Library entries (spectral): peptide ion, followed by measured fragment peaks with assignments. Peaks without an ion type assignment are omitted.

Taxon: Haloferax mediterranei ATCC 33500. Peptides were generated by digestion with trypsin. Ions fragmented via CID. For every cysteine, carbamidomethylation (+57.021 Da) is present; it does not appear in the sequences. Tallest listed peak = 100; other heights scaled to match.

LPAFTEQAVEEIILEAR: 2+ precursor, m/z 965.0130
```text
- 86.095,30 L/I immonium
- 246.159,100 y2
- 282.181,45 b3
- 316.166,78 internal PAF
- 375.199,85 y3
- 429.249,52 b4
- 471.262,43 y4-17
- 512.282,54 b5-18
- 530.300,76 b5
- 601.373,29 y5
- 750.891,41 y13(2+)
- 815.904,58 y14-17(2+)
- 956.020,67 precursor-18(2+)
- 956.501,41 precursor-17(2+)
- 972.525,37 y8
- 1142.629,55 y10
- 1399.726,29 y12
- 1500.780,32 y13
```
Est. probability: 99%